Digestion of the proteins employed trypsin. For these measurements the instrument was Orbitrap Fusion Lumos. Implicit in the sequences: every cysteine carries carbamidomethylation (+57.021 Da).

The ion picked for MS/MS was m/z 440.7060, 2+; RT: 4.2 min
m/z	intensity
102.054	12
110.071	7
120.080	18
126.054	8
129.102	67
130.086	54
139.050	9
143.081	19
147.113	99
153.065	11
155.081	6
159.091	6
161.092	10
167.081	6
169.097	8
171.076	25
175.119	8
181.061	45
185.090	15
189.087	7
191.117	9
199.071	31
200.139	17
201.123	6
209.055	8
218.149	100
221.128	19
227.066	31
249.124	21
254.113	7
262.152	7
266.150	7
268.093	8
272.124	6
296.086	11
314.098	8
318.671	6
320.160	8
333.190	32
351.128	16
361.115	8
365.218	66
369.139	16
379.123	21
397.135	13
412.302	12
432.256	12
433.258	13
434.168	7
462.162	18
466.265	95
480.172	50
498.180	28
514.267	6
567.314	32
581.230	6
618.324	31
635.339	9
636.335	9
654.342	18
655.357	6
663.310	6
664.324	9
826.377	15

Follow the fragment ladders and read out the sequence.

The precursor sits at m/z 440.7060 with charge 2+, so the neutral mass is 879.397 Da.

y ladder, read from the C-terminal end, beginning with water plus a proton (19.018):
y1 147.113: +128.095 = K
y2 218.149: +71.036 = A
y3 365.218: +147.069 = F
y4 466.265: +101.047 = T
y5 567.314: +101.049 = T
y6 654.342: +87.028 = S
From the end of the y ladder to the whole peptide (MH+): 226.06 = an unread stretch

The b series is read from the N-terminus and starts from a proton (1.007):
b(n) 227.066: +226.059 = an unread stretch
b(n) 314.098: +87.032 = S

Putting the steps together: [gap 226.059]STTFAK. This is not a full sequence.

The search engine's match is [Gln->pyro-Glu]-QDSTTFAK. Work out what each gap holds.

226.059 Da is [Gln->pyro-Glu]-QD, whose residues add up to 226.059.
The peptide's calculated mass is 879.397 Da.

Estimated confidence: 99%
Matched peaks: Imm-F 120.080; y1-H2O 129.102; y1-NH3 130.086; y1 147.113; ST-CO internal 161.092; ST-H2O internal 171.076; ST internal 189.087; a2 199.071; y2-H2O 200.139; y2-NH3 201.123; b2-H2O 209.055; y2 218.149; TF-CO internal 221.128; b2 227.066; TF internal 249.124; b3-H2O 296.086; b3 314.098; y6-H2O^2 318.671; TFA internal 320.160; y3 365.218; b4-H2O 397.135; y4 466.265; b5-H2O 498.180; y5 567.314; y6-H2O 636.335; y6 654.342